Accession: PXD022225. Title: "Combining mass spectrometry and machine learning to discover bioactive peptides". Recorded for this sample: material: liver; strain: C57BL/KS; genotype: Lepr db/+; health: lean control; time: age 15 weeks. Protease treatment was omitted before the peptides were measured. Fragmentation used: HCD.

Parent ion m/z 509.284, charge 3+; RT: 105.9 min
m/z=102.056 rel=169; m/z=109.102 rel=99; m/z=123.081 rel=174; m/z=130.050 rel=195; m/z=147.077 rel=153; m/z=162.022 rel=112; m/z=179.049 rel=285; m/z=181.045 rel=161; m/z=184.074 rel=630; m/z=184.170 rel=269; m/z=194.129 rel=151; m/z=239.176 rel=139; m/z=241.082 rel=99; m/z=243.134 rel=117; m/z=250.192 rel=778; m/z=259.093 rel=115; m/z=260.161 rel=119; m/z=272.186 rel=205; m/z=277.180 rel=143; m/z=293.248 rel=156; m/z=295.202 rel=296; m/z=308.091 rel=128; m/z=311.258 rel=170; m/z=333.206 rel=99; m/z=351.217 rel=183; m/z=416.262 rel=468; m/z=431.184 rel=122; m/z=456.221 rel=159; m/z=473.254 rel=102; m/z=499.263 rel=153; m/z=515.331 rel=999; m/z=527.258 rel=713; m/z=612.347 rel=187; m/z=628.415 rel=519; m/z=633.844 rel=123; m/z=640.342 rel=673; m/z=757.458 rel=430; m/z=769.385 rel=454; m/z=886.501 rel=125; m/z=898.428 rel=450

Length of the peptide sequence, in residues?
A total of 13 residues.

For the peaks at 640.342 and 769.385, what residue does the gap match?
Measured gap 129.043 versus residue mass 129.043: a match to glutamate (E).

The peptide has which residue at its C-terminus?
That is glutamine (Q).

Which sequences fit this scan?
(ac)-ADRAALEELVRLQ
ID confidence: 99%

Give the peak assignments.
102.056 [E immonium], 130.050 [y1-NH3], 147.077 [y1], 241.082 [EE-H2O internal], 243.134 [y2-NH3], 259.093 [EE internal], 260.161 [y2], 416.262 [y3], 456.221 [b4], 499.263 [a5], 515.331 [y4], 527.258 [b5], 612.347 [a6], 628.415 [y5], 633.844 [b11++], 640.342 [b6], 757.458 [y6], 769.385 [b7], 886.501 [y7], 898.428 [b8]

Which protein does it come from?
Histidine--tRNA ligase, cytoplasmic (Hars1, Q61035), residues 2 to 14.

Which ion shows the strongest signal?
m/z 515.331, ion y4, the last 4 residues (VRLQ), charge 1+.